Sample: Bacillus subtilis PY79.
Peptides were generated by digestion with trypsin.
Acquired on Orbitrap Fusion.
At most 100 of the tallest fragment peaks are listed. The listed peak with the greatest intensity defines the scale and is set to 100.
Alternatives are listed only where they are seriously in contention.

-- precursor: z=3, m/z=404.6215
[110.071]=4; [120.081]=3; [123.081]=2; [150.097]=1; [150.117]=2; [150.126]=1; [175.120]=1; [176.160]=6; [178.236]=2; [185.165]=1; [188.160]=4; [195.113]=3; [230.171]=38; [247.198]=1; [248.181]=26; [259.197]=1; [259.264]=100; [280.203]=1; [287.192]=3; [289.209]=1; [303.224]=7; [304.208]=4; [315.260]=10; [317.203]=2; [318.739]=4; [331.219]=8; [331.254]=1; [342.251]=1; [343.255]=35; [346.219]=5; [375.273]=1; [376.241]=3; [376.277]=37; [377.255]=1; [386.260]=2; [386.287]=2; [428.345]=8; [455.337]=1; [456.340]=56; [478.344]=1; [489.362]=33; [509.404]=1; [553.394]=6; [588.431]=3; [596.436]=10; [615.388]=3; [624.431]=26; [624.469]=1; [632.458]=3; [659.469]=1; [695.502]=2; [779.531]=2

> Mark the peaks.
376.277 [y1 +K(+229.16)]; 489.362 [y2 +L]; 588.431 [y3 +V]; 659.469 [y4 +A]; 343.255 [b1 +(+229.16)-L]; 456.340 [b2 +I]; 553.394 [b3 +P]; 624.431 [b4 +A]; 315.260 [a1]; 428.345 [a2]; 596.436 [a4]; 230.171 [intact tag]

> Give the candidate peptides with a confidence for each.
(+229.16)-LIPAVLK(+229.16)
ID confidence: confident, 98%

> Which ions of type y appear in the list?
y1, y2, y3 and y4.

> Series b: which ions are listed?
b1, b2, b3 and b4.